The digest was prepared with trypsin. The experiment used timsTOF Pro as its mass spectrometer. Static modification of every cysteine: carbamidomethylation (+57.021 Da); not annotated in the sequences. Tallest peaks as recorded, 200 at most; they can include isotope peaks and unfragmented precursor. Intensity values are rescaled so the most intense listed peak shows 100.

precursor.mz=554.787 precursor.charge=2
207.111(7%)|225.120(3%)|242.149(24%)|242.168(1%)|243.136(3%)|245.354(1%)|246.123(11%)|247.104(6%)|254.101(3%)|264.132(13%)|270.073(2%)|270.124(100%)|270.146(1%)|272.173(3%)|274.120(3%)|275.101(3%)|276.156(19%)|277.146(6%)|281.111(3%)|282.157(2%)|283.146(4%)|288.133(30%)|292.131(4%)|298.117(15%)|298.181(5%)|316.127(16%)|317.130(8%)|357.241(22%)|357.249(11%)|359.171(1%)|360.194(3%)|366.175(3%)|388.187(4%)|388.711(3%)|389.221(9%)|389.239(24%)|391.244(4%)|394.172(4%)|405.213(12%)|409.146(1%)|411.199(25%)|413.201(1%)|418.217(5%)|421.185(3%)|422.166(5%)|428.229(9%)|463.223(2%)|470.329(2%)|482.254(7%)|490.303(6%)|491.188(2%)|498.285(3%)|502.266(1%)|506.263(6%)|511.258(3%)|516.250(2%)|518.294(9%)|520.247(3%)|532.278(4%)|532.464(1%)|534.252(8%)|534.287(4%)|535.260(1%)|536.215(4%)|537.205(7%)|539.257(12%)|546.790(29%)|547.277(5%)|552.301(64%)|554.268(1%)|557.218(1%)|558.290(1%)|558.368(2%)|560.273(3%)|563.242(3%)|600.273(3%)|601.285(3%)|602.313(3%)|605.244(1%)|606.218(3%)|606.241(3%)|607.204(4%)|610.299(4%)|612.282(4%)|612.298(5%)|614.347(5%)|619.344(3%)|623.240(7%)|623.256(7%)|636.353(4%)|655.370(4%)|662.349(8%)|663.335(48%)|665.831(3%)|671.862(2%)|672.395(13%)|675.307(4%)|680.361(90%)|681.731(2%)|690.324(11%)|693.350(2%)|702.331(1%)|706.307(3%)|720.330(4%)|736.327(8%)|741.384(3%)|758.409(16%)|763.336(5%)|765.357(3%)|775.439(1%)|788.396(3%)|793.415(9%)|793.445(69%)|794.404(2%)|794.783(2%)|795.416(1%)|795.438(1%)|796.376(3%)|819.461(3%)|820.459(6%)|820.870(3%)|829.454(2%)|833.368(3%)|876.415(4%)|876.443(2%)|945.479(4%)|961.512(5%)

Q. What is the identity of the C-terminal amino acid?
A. Lysine, symbol K.

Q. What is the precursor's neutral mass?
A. 1107.559 Da, i.e. (m/z − 1.00728) × 2.

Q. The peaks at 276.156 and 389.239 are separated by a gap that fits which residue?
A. A gap of 113.083 fits leucine or isoleucine (L/I), residue mass 113.084.

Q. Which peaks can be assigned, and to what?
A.
276.156,y2
389.239,y3
552.301,y4
680.361,y5
793.445,y6
316.127,b2
720.330,b5
534.287,y4-18
662.349,y5-18
663.335,y5-17
775.439,y6-18
388.711,y6-17^2+
961.512,y7-18
298.117,b2-18
411.199,b3-18
539.257,b4-18
702.331,b5-18
288.133,a2
242.149,internal LQ
405.213,internal LQY
428.229,internal WLQ
518.294,internal LQYI
534.252,internal QYIE
317.130,b2 isotope
535.260,internal QYIE isotope

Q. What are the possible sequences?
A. EWLQYIEK [0.99]

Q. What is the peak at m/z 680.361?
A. The ion observed at m/z 680.361 is y5. It represents the last 5 residues (QYIEK), charge 1+.

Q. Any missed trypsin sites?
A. The peptide contains none.

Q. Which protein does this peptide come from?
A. Regulator of phospholipase D SRF1 (SRF1, Q12516), residues 197 to 204.